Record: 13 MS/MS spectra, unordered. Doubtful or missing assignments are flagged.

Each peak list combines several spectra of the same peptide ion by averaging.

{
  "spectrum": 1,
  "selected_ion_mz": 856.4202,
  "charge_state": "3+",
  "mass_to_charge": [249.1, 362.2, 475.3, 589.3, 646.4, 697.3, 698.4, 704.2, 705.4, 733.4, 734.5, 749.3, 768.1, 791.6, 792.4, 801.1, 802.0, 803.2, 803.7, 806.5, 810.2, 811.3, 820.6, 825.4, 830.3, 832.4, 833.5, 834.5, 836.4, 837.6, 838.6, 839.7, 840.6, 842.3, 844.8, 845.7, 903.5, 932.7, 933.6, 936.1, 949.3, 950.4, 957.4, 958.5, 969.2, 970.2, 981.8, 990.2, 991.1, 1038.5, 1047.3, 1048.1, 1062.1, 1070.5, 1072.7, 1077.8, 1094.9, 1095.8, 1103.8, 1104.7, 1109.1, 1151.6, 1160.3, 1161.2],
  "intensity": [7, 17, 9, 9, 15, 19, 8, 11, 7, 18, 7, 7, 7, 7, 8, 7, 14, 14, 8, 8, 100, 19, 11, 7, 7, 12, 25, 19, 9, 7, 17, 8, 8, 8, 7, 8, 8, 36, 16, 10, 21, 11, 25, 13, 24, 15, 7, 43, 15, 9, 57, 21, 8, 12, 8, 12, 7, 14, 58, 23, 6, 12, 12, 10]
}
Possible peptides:
1) Q(pyro)HILNDMNPSNLHLFISAYNSR (90%)
Modifications: cyclisation to pyroglutamate on Q1; Molecular formula: C113H171N33O34S; Calculated mass: 2566.2387 Da
Annotated peaks:
697.3	y(6)
957.4	y(8)
1070.5	y(9)
932.7	y(16)++
990.2	y(17)++
1047.3	y(18)++
1103.8	y(19)++
1160.3	y(20)++
249.1	b(2)
362.2	b(3)
589.3	b(5)
704.2	b(6)
949.3	b(8)
749.3	b(13)++
936.1	b(16)++
792.4	y(7)-H2O
475.3	b(4) or b(8)++
810.2	y(7) or y(14)++
698.4	y(6) isotope
950.4	b(8) isotope
958.5	y(8) isotope

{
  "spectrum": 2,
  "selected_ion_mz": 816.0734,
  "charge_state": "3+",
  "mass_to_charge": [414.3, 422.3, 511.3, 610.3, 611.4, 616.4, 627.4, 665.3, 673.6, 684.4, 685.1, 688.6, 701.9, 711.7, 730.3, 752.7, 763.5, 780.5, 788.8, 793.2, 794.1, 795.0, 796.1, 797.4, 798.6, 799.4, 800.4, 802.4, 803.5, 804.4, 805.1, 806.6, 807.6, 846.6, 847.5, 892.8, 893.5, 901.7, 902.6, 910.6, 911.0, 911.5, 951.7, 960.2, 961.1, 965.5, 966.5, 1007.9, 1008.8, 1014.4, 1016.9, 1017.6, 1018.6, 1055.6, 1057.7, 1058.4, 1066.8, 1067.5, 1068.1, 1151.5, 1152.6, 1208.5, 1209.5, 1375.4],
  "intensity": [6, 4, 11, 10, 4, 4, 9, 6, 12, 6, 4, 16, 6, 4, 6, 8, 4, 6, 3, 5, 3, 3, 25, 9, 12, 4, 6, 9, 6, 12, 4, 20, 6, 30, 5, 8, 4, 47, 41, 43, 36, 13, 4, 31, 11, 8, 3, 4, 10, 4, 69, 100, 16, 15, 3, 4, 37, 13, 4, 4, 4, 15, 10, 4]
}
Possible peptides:
1) SGGLVNVQTSQPEVETETTEGKR (90%)
Modifications: none; Molecular formula: C100H168N30O41; Calculated mass: 2445.1983 Da
Annotated peaks:
688.6	y(12)++
796.1	y(14)++
846.6	y(15)++
910.6	y(16)++
960.2	y(17)++
1016.9	y(18)++
1066.8	y(19)++
414.3	b(5)
627.4	b(7)
763.5	b(15)++
802.4	y(7)-H2O
511.3	b(6)-NH3
610.3	b(7)-NH3
611.4	b(7)-NH3 isotope

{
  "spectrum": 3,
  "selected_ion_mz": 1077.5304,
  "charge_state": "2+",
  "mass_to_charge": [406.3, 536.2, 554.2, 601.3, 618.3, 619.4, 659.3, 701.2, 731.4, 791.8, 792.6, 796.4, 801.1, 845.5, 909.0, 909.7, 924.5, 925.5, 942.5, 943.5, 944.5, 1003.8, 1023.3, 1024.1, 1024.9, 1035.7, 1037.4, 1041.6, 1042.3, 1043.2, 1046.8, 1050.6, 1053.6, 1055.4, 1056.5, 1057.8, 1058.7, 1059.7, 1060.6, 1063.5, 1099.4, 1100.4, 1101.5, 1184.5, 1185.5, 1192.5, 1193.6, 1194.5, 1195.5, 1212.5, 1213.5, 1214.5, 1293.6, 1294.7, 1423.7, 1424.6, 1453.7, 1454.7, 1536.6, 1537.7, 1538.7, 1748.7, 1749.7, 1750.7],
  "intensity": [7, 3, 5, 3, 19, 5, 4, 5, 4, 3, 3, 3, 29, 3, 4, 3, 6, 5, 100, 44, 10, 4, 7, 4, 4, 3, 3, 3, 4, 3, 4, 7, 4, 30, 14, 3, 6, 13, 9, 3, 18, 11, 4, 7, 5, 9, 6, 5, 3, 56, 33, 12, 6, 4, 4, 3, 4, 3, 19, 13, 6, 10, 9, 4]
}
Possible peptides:
1) Q(pyro)LLTDFC(cam)THLPNLPDSTAK (99%)
Modifications: cyclisation to pyroglutamate on Q1 and carbamidomethylation on C7; Molecular formula: C95H148N24O31S; Calculated mass: 2153.0463 Da
Annotated peaks:
406.3	y(4)
618.3	y(6)
731.4	y(7)
845.5	y(8)
942.5	y(9)
1055.4	y(10)
1192.5	y(11)
1293.6	y(12)
1453.7	y(13)
801.1	y(14)++
909.0	y(16)++
554.2	b(5)
701.2	b(6)
1099.4	b(9)
1212.5	b(10)
1423.7	b(12)
1536.6	b(13)
1748.7	b(15)
601.3	y(6)-NH3
924.5	y(9)-H2O
1037.4	y(10)-H2O
536.2	b(5)-H2O
1184.5	a(10)
619.4	y(6) isotope
943.5	y(9) isotope
1056.5	y(10) isotope
1100.4	b(9) isotope
1193.6	y(11) isotope
1213.5	b(10) isotope
1294.7	y(12) isotope
1424.6	b(12) isotope
1454.7	y(13) isotope
1537.7	b(13) isotope
1749.7	b(15) isotope

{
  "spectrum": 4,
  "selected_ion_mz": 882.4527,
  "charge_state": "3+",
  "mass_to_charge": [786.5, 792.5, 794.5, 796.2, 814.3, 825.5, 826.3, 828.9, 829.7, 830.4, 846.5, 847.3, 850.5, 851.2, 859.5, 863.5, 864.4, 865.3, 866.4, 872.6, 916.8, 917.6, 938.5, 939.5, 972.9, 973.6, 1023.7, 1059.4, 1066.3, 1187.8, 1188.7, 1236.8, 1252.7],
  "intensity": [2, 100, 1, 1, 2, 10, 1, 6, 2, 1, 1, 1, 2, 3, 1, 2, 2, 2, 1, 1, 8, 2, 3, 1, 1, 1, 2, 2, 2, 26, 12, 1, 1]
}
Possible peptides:
1) TAVPC(cam)ATIAGFC(cam)C(cam)PLVVTMRPVPK (90%)
Modifications: carbamidomethylation on C5, carbamidomethylation on C12 and carbamidomethylation on C13; Molecular formula: C116H193N31O31S4; Calculated mass: 2644.3362 Da
Annotated peaks:
916.8	y(16)++
1023.7	y(18)++
1187.8	y(21)++
792.5	y(21)+++
825.5	y(22)+++

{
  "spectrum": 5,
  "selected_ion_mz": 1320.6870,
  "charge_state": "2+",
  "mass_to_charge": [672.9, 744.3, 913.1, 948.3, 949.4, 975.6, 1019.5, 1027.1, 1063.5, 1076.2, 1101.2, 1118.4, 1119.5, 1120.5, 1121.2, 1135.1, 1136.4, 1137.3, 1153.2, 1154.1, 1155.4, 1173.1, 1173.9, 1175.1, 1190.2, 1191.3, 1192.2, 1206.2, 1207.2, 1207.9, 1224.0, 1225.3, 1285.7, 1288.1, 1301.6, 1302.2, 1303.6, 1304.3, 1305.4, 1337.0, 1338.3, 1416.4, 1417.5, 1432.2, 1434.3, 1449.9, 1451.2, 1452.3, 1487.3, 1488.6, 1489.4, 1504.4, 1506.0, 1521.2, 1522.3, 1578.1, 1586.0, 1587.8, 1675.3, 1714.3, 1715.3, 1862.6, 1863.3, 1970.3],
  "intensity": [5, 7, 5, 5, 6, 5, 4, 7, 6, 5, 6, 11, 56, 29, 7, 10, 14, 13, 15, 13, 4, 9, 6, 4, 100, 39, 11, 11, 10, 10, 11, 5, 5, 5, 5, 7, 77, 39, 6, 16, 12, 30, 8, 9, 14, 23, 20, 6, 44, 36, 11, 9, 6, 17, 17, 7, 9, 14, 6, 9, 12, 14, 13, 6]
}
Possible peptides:
1) NYNSQTAFQVAIIAGNFELAEVIK (90%)
Modifications: none; Molecular formula: C120H186N30O37; Calculated mass: 2639.3595 Da
Annotated peaks:
948.3	y(8)
1119.5	y(10)
1190.2	y(11)
1303.6	y(12)
744.3	y(14)++
1153.2	b(10)
1285.7	y(12)-H2O
1173.1	y(22)-H2O++
1136.4	b(10)-NH3
1120.5	y(10) isotope
1137.3	b(10)-NH3 isotope
1154.1	b(10) isotope
1191.3	y(11) isotope

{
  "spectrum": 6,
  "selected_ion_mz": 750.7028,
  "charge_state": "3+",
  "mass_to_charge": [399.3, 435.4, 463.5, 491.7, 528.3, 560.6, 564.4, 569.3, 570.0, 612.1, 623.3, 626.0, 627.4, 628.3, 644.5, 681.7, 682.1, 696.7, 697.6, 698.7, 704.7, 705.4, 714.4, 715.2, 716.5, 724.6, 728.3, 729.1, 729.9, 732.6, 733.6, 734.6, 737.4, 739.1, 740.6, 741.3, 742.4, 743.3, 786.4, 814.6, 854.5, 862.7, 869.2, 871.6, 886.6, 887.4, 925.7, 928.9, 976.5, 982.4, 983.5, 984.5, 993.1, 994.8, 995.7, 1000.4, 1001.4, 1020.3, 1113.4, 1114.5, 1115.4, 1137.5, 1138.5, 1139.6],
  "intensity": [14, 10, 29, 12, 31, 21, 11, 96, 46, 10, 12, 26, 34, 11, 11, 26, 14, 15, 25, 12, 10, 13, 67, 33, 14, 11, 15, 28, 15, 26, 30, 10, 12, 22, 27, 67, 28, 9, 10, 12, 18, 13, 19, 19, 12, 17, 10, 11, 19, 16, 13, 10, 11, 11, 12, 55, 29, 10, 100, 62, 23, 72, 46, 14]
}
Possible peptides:
1) Q(pyro)PYHNYTLLPDALNVEHSR (99%)
Modifications: cyclisation to pyroglutamate on Q1; Molecular formula: C101H148N28O31; Calculated mass: 2249.0865 Da
Annotated peaks:
399.3	y(3)
528.3	y(4)
627.4	y(5)
741.3	y(6)
854.5	y(7)
1137.5	y(10)
569.3	y(10)++
626.0	y(11)++
814.6	y(14)++
871.6	y(15)++
623.3	b(5)
786.4	b(6)
887.4	b(7)
1000.4	b(8)
1113.4	b(9)
982.4	b(8)-H2O
628.3	y(5) isotope
742.4	y(6) isotope
983.5	b(8)-H2O isotope
1001.4	b(8) isotope
1114.5	b(9) isotope
1138.5	y(10) isotope

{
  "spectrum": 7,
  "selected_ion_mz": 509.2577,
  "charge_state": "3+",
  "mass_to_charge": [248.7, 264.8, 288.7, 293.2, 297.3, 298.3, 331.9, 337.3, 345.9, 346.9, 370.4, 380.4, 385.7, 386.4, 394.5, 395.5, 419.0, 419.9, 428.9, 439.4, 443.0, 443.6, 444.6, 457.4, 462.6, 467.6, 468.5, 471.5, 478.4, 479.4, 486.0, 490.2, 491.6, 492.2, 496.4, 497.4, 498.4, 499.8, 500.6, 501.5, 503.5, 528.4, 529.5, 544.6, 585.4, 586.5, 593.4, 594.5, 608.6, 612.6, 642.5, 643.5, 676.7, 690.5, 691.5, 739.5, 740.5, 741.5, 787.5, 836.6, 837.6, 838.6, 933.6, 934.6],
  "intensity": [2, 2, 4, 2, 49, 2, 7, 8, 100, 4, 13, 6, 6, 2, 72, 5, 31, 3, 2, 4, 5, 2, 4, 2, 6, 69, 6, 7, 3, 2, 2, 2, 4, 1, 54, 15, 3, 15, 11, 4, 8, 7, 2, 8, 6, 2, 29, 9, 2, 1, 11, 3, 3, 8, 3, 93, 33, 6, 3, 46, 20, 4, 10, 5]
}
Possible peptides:
1) SWRYPPNAPFYK (70%)
Annotated peaks:
457.4	y(3)
739.5	y(6)
370.4	y(6)++
836.6	y(7)
419.0	y(7)++
933.6	y(8)
467.6	y(8)++
593.4	b(4)
297.3	b(4)++
345.9	b(5)++
787.5	b(6)
394.5	b(6)++
594.5	b(4) isotope
740.5	y(6) isotope
837.6	y(7) isotope
934.6	y(8) isotope

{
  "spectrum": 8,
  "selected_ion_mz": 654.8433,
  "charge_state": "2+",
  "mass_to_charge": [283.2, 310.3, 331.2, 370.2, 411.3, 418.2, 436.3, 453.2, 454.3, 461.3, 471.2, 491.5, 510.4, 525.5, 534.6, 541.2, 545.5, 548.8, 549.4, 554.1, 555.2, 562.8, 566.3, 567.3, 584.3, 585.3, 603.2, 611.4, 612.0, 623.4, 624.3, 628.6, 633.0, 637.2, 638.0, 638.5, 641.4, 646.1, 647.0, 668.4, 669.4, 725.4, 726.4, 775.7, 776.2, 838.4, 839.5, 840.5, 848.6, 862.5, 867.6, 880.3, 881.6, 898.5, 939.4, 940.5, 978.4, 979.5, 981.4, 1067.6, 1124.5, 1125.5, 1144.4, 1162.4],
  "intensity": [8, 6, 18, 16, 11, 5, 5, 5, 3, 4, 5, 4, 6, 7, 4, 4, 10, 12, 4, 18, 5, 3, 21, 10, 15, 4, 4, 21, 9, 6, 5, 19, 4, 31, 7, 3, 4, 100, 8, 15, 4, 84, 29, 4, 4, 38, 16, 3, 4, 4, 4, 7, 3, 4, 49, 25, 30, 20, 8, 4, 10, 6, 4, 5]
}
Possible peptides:
1) SPGQTIGGTVTYK (99%)
Modifications: none; Molecular formula: C57H93N15O20; Calculated mass: 1307.6721 Da
Annotated peaks:
310.3	y(2)
411.3	y(3)
510.4	y(4)
611.4	y(5)
668.4	y(6)
725.4	y(7)
838.4	y(8)
939.4	y(9)
1067.6	y(10)
1124.5	y(11)
562.8	y(11)++
370.2	b(4)
471.2	b(5)
584.3	b(6)
641.4	b(7)
898.5	b(10)
453.2	b(5)-H2O
566.3	b(6)-H2O
623.4	b(7)-H2O
646.1	precursor-H2O++
585.3	b(6) isotope
669.4	y(6) isotope
726.4	y(7) isotope
839.5	y(8) isotope
940.5	y(9) isotope
1125.5	y(11) isotope

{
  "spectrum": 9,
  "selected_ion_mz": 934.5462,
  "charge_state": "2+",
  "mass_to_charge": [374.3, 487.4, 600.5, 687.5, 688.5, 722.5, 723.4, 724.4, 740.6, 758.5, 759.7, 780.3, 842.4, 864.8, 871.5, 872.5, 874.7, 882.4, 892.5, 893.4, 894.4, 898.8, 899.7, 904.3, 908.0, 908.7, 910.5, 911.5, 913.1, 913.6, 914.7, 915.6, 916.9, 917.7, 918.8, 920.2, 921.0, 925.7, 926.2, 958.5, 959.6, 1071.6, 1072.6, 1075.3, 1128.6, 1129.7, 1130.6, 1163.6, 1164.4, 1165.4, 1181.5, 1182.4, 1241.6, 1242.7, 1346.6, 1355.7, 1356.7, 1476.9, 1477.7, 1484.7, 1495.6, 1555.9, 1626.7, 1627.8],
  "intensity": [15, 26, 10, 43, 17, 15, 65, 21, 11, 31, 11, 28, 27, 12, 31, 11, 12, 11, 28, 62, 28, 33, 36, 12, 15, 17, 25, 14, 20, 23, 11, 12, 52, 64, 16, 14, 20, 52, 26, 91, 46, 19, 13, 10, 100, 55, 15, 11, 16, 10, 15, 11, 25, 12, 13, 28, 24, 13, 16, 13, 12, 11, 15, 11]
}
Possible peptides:
1) QLAAENLGISLASLLLNK (99%)
Modifications: none; Molecular formula: C83H146N22O26; Calculated mass: 1867.0779 Da
Annotated peaks:
374.3	y(3)
487.4	y(4)
600.5	y(5)
687.5	y(6)
758.5	y(7)
871.5	y(8)
958.5	y(9)
1071.6	y(10)
1128.6	y(11)
1241.6	y(12)
1355.7	y(13)
1484.7	y(14)
1555.9	y(15)
1626.7	y(16)
910.5	b(9)
1181.5	b(12)
722.5	b(7)-H2O
723.4	b(7)-NH3
780.3	b(8)-NH3
892.5	b(9)-H2O
893.4	b(9)-NH3
1163.6	b(12)-H2O
1476.9	b(15)-H2O
1477.7	b(15)-NH3
925.7	precursor-H2O++
688.5	y(6) isotope
724.4	b(7)-NH3 isotope
872.5	y(8) isotope
894.4	b(9)-NH3 isotope
911.5	b(9) isotope
959.6	y(9) isotope
1072.6	y(10) isotope
1129.7	y(11) isotope
1182.4	b(12) isotope
1242.7	y(12) isotope
1356.7	y(13) isotope
1627.8	y(16) isotope

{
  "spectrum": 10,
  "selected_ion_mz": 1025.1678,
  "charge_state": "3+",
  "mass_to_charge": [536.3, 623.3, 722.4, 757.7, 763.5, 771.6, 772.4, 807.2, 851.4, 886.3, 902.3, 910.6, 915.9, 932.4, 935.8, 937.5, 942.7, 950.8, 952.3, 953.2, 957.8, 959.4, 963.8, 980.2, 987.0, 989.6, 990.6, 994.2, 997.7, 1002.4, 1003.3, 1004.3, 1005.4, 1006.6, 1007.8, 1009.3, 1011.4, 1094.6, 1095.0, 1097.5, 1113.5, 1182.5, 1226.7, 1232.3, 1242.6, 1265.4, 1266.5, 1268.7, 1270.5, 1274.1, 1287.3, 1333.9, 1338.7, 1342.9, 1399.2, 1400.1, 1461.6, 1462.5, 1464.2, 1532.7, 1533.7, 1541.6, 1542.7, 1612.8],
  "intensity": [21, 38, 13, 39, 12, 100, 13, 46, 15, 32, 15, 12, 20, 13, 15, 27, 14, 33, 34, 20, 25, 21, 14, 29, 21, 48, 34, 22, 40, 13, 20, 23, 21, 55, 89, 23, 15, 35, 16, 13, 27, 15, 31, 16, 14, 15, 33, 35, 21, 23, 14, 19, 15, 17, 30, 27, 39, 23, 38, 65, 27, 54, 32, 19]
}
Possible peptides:
1) VAELNPYVQVSSSSAPFDETTDLSFLEK (90%)
Modifications: none; Molecular formula: C137H209N31O49; Calculated mass: 3072.4815 Da
Annotated peaks:
536.3	y(4)
623.3	y(5)
851.4	y(7)
952.3	y(8)
1182.5	y(10)
1541.6	y(13)
1612.8	y(14)
807.2	y(14)++
1094.6	y(20)++
1274.1	y(23)++
886.3	b(8)
1113.5	b(10)
1461.6	b(14)
1532.7	b(15)
1011.4	b(19)++
1342.9	b(25)++
1464.2	b(27)++
1270.5	b(12)-NH3
722.4	b(14)-H2O++
757.7	b(15)-H2O++
937.5	y(17)++ or b(18)-H2O++
953.2	y(8) isotope
1462.5	b(14) isotope
1533.7	b(15) isotope
1542.7	y(13) isotope

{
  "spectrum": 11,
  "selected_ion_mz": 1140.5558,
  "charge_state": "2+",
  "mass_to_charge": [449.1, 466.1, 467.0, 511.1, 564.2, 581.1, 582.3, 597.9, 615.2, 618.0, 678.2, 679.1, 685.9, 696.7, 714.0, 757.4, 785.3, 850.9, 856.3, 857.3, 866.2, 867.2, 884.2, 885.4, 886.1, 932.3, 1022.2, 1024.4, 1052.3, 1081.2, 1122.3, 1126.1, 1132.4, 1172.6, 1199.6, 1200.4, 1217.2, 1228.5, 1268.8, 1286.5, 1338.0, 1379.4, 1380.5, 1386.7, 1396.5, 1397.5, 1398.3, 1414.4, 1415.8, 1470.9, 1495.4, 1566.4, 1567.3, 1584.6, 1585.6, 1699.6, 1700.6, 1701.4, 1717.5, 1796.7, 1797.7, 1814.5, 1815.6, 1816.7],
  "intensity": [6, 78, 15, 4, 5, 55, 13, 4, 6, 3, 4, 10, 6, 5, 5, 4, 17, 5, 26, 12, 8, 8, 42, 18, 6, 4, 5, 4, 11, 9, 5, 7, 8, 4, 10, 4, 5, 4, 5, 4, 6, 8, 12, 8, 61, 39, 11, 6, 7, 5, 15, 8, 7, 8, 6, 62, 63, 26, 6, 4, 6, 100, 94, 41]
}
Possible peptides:
1) Q(pyro)RPYSVAVPAFSQGLDDYGAR (99%)
Modifications: cyclisation to pyroglutamate on Q1; Molecular formula: C102H150N28O32; Calculated mass: 2279.0971 Da
Annotated peaks:
466.1	y(4)
581.1	y(5)
1081.2	y(10)
1228.5	y(11)
1396.5	y(13)
1495.4	y(14)
1566.4	y(15)
615.2	b(5)
714.0	b(6)
785.3	b(7)
884.2	b(8)
1052.3	b(10)
1199.6	b(11)
1286.5	b(12)
1414.4	b(13)
1584.6	b(15)
1699.6	b(16)
1814.5	b(17)
449.1	y(4)-NH3
678.2	y(6)-H2O
679.1	y(6)-NH3
1379.4	y(13)-NH3
511.1	b(4)-NH3
597.9	b(5)-NH3
1796.7	b(17)-H2O
1797.7	b(17)-NH3
856.3	a(8)
1024.4	a(10)
866.2	y(8) or b(8)-H2O
1132.4	precursor-NH3++
467.0	y(4) isotope
1200.4	b(11) isotope
1397.5	y(13) isotope
1567.3	y(15) isotope
1585.6	b(15) isotope
1700.6	b(16) isotope
1815.6	b(17) isotope

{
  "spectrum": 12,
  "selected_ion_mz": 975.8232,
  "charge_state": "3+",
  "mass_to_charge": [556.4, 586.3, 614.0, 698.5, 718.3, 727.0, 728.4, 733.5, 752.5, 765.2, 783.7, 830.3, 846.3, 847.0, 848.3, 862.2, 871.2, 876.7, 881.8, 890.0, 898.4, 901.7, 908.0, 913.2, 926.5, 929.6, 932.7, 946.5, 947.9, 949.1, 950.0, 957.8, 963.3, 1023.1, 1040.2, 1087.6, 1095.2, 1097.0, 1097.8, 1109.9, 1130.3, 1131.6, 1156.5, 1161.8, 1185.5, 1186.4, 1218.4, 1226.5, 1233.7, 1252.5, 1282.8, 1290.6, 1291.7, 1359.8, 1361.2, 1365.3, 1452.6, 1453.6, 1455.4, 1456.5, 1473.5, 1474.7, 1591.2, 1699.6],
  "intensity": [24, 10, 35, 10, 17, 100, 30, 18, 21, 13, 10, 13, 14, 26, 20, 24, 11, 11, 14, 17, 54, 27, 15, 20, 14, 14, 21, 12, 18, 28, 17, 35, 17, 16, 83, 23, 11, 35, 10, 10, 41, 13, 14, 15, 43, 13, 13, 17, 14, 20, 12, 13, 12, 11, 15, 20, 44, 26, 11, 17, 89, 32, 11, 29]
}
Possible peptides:
1) STCAQLENPSVETLPEPTFEPVPIQAK (90%)
Modifications: none; Molecular formula: C129H205N31O44S; Calculated mass: 2924.4477 Da
Annotated peaks:
752.5	y(7)
1226.5	y(11)
614.0	y(11)++
1452.6	y(13)
727.0	y(13)++
783.7	y(14)++
898.4	y(16)++
947.9	y(17)++
1040.2	y(19)++
1097.0	y(20)++
1161.8	y(21)++
1218.4	y(22)++
1130.3	b(11)
1473.5	b(14)
1699.6	b(16)
1023.1	b(19)++
1087.6	b(20)++
1185.5	b(22)++
1290.6	b(24)++
728.4	b(14)-H2O++
1453.6	y(13) isotope
1474.7	b(14) isotope

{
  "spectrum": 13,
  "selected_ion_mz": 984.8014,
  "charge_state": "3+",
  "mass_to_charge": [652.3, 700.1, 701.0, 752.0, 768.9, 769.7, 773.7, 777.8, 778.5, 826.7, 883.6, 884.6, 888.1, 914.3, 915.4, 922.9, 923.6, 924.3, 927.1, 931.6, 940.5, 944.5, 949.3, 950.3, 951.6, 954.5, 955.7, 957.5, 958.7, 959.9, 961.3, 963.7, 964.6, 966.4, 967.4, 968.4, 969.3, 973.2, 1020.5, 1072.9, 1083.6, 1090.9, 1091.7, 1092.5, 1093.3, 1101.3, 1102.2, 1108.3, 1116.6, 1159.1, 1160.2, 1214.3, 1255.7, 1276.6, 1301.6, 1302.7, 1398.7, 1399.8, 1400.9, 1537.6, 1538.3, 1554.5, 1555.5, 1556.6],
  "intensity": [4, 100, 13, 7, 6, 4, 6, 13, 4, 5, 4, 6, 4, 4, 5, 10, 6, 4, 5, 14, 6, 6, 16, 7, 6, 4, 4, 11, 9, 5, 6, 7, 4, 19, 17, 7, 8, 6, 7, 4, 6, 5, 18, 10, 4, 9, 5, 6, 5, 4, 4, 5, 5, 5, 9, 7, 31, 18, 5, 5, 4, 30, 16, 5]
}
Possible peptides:
1) YDKDDDGPSDGNQFPPIAAQDLSFVIK (90%)
Modifications: none; Molecular formula: C131H194N32O46; Calculated mass: 2951.3825 Da
Annotated peaks:
949.3	y(8)
1020.5	y(9)
1091.7	y(10)
1301.6	y(12)
1398.7	y(13)
700.1	y(13)++
1101.3	y(21)++
1108.3	b(10)
1554.5	b(14)
777.8	b(14)++
931.6	b(17)++
950.3	y(8) isotope
1092.5	y(10) isotope
1302.7	y(12) isotope
1399.8	y(13) isotope
1555.5	b(14) isotope

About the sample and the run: Sample source (organism): Rattus norvegicus. The method of fragmentation was CID. Fragment tolerance: 0.5 m/z.